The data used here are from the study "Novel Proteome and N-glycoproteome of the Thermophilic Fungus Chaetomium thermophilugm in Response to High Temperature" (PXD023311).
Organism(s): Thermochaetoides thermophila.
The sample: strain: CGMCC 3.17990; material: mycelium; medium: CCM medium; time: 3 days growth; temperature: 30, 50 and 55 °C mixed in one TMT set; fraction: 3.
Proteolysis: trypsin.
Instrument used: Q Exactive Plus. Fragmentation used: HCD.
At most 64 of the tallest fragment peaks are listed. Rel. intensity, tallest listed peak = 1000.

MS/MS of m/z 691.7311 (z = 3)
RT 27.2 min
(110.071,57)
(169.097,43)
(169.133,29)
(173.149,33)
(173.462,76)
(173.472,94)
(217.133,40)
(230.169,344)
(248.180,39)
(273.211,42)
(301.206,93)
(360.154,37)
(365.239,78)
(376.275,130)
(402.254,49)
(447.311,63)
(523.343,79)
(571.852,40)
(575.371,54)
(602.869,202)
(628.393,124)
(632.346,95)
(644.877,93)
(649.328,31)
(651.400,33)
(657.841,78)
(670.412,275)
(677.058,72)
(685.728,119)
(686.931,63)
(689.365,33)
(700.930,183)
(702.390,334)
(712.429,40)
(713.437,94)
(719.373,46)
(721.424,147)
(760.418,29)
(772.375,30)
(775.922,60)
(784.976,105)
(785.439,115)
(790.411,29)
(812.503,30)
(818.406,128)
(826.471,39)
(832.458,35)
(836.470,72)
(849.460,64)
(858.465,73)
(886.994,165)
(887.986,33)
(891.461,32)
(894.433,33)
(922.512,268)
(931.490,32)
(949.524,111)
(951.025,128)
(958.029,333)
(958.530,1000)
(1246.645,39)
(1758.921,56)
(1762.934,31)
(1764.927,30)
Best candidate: [+229.1629]-ATTEGELK[+229.1629]DFFK[+229.1629]
Assignment confidence: firm
Molecular formula: C87[13C]12H156N17[15N]3O27; Calculated mass: 2072.1762 Da; Error: -2.3 ppm; Explained intensity: 40%; Protein's organism: Chaetomium thermophilum; Observed mass: 2072.171 Da; Specificity: one end was not made by the enzyme; Order not shown by the fragments: T3-E4
Assigned peaks: 376.28 = y1, 523.34 = y2, 670.41 = y3, 785.44 = y4, 571.85 = y5^2, 628.39 = y6^2, 721.42 = y8^2, 836.47 = y10^2, 886.99 = y11^2, 301.21 = b1, 402.25 = b2, 632.35 = b4, 689.37 = b5, 818.41 = b6, 931.49 = b7, 644.88 = b8^2, 702.39 = b9^2, 775.92 = b10^2, 849.46 = b11^2, 273.21 = a1, 790.41 = a6, 685.73 = parent-H2O^3, 230.17 = tag ion